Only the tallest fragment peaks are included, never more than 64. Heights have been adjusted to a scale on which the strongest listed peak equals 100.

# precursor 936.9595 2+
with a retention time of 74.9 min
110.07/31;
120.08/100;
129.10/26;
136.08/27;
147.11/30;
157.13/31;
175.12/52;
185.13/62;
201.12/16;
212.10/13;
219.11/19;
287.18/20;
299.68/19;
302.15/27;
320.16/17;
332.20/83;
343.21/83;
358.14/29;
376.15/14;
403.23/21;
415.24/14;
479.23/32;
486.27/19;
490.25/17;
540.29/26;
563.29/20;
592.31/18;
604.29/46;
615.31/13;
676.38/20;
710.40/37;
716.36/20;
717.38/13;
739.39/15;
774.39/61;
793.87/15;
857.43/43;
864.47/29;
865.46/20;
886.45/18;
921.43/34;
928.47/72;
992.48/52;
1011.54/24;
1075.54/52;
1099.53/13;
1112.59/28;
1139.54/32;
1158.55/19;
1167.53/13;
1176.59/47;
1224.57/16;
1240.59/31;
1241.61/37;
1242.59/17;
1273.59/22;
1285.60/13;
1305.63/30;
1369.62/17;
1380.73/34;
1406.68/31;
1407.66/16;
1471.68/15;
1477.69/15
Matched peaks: 120.08 is immonium F; 157.13 is a2+; 175.12 is y1+; 185.13 is b2+; 219.11 is internal-FA; 320.16 is internal-FAT; 332.20 is b3+; 343.21 is y3+; 403.23 is b4+; 486.27 is b5-H2O+; 490.25 is y4+; 540.29 is y5-CH4SO+; 604.29 is y5+; 615.31 is b6-H2O+; 710.40 is y7-CH4SO+; 716.36 is b7-H2O+; 717.38 is y6+; 774.39 is y7+; 857.43 is y8-CH4SO+; 921.43 is y8+; 928.47 is y9-CH4SO+; 992.48 is y9+; 1075.54 is y10-CH4SO+; 1099.53 is b10+; 1139.54 is y10+; 1176.59 is y11-CH4SO+; 1240.59 is y11+; 1305.63 is y12-CH4SO+; 1369.62 is y12+; 1406.68 is y13-CH4SO+
Best hit: ALFATETFAM(ox)GINM(ox)PAR
Probability: 99%
Modified residues: oxidation on M10 and oxidation on M14
Precursor error: +7.2 ppm
From protein: Exosome RNA helicase MTR4 (MTREX, P42285)
Protein's organism: Homo sapiens
Order not shown by the fragments: A1-L2, P15-A16

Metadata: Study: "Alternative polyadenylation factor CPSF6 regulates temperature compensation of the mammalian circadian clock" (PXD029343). Organism: Homo sapiens. The digestion used trypsin. Run on Q Exactive HF, fragmented with HCD.